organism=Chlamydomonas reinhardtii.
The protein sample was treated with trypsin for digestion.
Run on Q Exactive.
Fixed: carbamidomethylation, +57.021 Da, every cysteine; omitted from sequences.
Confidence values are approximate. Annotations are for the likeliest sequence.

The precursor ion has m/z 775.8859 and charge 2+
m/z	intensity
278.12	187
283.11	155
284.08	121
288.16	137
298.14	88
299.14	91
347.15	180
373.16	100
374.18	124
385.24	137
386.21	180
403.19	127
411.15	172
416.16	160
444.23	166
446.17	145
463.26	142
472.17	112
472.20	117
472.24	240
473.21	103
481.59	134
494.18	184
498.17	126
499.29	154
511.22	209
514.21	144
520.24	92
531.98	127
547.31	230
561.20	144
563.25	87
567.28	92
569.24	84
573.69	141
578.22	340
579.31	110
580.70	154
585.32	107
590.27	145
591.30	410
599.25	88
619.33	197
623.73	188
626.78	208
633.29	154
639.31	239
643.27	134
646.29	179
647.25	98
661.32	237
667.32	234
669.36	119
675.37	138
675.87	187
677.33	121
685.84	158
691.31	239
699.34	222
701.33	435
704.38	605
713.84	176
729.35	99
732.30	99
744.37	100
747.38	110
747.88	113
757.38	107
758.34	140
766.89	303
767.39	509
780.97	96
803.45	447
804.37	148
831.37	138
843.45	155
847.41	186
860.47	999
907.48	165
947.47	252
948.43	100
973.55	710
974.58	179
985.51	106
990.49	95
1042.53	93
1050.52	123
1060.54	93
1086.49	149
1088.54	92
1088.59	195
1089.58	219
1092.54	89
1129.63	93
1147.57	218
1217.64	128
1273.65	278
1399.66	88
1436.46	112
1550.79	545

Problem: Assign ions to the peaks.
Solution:
y(5)	591.30
y(6) +L	704.38
y(7) +V	803.45
y(8) +G	860.47
y(9) +L	973.55
y(10) +D	1088.59
y(12) +GQ	1273.65
b(5)	578.22
b(6) +L	691.31
b(8) +GV	847.41
y(8)-NH3	843.45
y(13)-NH3++	685.84
b(4)-NH3	446.17
b(5)-NH3	561.20
prec-H2O++	766.89
prec-NH3++	767.39

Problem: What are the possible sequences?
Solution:
#1 YNGQDLGVLEVESK | 99%